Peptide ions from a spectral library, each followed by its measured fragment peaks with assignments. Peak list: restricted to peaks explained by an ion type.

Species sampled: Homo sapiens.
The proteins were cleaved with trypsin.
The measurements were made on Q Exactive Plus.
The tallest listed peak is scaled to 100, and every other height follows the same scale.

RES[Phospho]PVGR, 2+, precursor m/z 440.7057
158.0920	3 = y1-NH3
175.1190	8 = y1
215.1145	2 = y2-NH3
232.1404	4 = y2
286.1509	5 = b2
355.1723	20 = b3-H3PO4
391.7167	100 = prec-H3PO4^2+
428.2616	20 = y4
497.2810	4 = y5-H3PO4
626.3270	6 = y6-H3PO4
Confidence in the match: confident

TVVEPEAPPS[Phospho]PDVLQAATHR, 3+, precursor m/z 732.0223
173.1280	43 = a2
175.1185	39 = y1
201.1225	100 = b2
298.1392	10 = internal PEA
300.1915	14 = b3
555.3014	13 = y5
588.8078	32 = y11-H3PO4^2+
683.3562	16 = y6
685.8607	68 = y13-H3PO4^2+
721.3798	12 = y14-H3PO4^2+
734.8478	59 = y13^2+
796.4397	16 = y7
895.5097	11 = y8
1107.5873	23 = y10
1273.6588	15 = y12-H3PO4
Confidence in the match: confident